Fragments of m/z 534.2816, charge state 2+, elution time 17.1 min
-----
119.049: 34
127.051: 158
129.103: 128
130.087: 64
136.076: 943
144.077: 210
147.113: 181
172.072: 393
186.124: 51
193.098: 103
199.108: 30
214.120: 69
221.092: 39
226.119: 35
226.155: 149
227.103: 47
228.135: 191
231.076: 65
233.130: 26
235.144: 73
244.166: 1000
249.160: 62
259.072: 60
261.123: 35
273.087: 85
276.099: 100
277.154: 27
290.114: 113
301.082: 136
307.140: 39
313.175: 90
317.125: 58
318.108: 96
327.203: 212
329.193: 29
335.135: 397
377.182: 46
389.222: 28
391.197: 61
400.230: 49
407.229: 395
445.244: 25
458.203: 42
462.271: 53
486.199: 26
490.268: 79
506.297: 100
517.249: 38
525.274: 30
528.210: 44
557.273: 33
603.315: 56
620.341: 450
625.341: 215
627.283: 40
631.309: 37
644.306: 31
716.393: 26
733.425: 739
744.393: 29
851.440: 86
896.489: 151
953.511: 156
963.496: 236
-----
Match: NGYLNVYPK (almost certain, 99%)
Mods: none
Chemical formula: C50H74N12O14
Calculated monoisotopic mass: 1066.5447 Da
Error: +3.7 ppm
Matched intensity: 77%
Bonds covered: 8 of 8
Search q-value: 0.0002
Source protein: Secreted ookinete protein, putative (PF3D7_0513700, A0A5K1K8W5)
Organism: Plasmodium falciparum
Precursor neutral mass: 1066.549 Da
Order not fixed by the main ion series: none
Explained peaks: 129.103 -> y(1)-H2O, 130.087 -> y(1)-NH3, 136.076 -> immonium Y, 144.077 -> a(2), 147.113 -> y(1), 172.072 -> b(2), 186.124 -> NV-CO internal, 193.098 -> GY-CO internal, 214.120 -> NV internal, 221.092 -> GY internal, 226.155 -> y(2)-H2O, 228.135 -> LN internal, 233.130 -> YP-CO internal, 244.166 -> y(2), 249.160 -> YL-CO internal, 261.123 -> YP internal, 277.154 -> YL internal, 307.140 -> a(3), 317.125 -> b(3)-H2O, 318.108 -> b(3)-NH3, 327.203 -> LNV internal, 335.135 -> b(3), 377.182 -> NVY internal, 389.222 -> y(3)-H2O, 391.197 -> YLN internal, 407.229 -> y(3), 490.268 -> YLNV internal, 506.297 -> y(4), 525.274 -> precursor-H2O++, 603.315 -> y(5)-NH3, 620.341 -> y(5), 644.306 -> b(6)-NH3, 716.393 -> y(6)-NH3, 733.425 -> y(6), 896.489 -> y(7), 953.511 -> y(8)
Another precursor seems to contribute: YVTSAPMPEPQAPGR, charge 3, m/z 534.27; its peaks: 329.193 -> y(3), 400.230 -> y(4), 625.341 -> y(6), 851.440 -> y(8)

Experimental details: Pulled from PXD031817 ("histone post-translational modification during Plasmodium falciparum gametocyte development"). The sample originates from Plasmodium falciparum 3D7. The study characterizes histone post-translational modifications in Plasmodium falciparum gametocytes across development. Histones were extracted from early (day 4, stage II), middle (day 8, stage III-IV) and late (day 12, stage V) gametocytes and analysed by mass spectrometry. Sample conditions: strain: 3D7; material: gametocytes; extract: acid-extracted histones, in-gel digest. Digestion was done with trypsin. Analysis was carried out on Q Exactive Plus.